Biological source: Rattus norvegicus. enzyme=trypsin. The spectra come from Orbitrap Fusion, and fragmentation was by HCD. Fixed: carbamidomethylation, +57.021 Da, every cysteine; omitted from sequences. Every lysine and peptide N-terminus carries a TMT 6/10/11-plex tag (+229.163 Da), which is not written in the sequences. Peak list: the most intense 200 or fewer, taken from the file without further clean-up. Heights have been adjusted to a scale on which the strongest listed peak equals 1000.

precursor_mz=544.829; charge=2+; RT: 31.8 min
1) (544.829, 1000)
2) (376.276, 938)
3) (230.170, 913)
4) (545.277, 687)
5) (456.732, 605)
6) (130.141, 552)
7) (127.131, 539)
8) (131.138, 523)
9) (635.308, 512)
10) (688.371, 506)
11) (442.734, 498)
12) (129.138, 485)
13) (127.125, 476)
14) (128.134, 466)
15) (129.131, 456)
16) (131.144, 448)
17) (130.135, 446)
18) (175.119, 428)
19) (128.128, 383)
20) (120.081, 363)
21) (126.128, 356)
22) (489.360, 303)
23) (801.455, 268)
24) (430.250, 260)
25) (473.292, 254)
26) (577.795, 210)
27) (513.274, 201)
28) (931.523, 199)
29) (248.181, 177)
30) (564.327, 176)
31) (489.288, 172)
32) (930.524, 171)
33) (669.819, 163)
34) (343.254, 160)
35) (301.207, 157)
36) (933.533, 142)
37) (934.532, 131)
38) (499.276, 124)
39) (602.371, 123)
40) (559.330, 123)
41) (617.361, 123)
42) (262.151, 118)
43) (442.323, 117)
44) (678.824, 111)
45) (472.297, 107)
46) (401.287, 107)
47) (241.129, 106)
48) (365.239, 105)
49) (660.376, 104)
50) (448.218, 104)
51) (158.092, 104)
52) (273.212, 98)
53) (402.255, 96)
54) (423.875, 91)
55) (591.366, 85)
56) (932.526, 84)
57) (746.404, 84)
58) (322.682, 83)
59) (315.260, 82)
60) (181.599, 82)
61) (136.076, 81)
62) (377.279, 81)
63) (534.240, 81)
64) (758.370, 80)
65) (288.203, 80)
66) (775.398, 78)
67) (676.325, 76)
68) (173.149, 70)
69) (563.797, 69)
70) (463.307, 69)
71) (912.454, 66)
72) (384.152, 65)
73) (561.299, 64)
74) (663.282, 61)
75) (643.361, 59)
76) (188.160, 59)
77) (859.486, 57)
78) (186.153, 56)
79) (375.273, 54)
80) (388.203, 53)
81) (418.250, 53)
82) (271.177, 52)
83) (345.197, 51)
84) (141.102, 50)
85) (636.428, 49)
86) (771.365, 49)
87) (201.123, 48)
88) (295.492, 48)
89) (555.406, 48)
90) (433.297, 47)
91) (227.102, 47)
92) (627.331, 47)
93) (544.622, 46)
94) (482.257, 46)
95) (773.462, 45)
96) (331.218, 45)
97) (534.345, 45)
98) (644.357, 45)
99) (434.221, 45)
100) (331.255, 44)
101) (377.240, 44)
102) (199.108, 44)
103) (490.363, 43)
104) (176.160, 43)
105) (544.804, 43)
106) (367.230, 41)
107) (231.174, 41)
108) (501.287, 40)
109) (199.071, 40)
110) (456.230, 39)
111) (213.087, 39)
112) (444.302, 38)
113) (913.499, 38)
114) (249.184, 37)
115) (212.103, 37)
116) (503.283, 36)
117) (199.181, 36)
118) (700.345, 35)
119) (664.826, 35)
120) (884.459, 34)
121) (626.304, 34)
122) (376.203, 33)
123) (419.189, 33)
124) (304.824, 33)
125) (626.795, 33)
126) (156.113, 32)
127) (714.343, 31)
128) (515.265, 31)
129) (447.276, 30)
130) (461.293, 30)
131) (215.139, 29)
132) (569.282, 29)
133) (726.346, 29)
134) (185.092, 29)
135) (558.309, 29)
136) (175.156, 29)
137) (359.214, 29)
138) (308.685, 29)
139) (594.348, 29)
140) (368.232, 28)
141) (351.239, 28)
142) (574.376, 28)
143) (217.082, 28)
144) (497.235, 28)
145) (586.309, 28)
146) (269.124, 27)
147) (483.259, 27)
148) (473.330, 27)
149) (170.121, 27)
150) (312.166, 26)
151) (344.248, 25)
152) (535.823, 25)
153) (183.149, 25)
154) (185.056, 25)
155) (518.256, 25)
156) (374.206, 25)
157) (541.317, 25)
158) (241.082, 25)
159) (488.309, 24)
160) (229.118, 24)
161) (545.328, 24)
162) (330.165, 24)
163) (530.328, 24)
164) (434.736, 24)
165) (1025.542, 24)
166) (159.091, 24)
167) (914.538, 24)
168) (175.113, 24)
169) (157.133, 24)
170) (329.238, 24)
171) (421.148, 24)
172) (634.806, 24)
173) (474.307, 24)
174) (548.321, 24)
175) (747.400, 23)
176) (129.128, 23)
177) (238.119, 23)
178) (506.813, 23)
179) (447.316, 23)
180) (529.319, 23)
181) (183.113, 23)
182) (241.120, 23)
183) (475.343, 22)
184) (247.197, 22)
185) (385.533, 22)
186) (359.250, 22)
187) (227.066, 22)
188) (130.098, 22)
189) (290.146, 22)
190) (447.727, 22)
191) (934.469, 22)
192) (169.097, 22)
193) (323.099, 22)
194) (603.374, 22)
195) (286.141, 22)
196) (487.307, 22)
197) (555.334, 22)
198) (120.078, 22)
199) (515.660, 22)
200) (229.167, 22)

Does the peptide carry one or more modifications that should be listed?
Modifications to report: none.

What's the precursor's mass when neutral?
Applying (m/z − 1.00728) × 2 yields 1087.643 Da.

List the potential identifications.
LESELLR
How sure: high
Runners-up: LESELIR (very low)

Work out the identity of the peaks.
y1	175.119
y2	288.203
y3	401.287
y4	530.328
y5	617.361
y6	746.404
b1	343.254
b2	472.297
b3	559.330
b4	688.371
b5	801.455
b6	914.538
y1-NH3	158.092
y2-NH3	271.177
b3-H2O	541.317
a1	315.260
a2	444.302
a4	660.376
a5	773.462
p-H2O^2+	535.823
p^2+	544.829
cleaved tag	230.170
reporter ion	126.128
reporter ion	127.125
reporter ion	127.131
reporter ion	128.128
reporter ion	128.134
reporter ion	129.128
reporter ion	129.131
reporter ion	129.138
reporter ion	130.135
reporter ion	130.141
reporter ion	131.138
reporter ion	131.144
cleaved tag isotope	231.174
p^2+ isotope	545.328
y6 isotope	747.400

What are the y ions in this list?
y1, y2, y3, y4, y5 and y6.

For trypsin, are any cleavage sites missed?
None were missed.

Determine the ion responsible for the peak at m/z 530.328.
The annotation at m/z 530.328 is y4, which stands for the last 4 residues (ELLR), charge 1+.

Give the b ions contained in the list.
b1, b2, b3, b4, b5 and b6.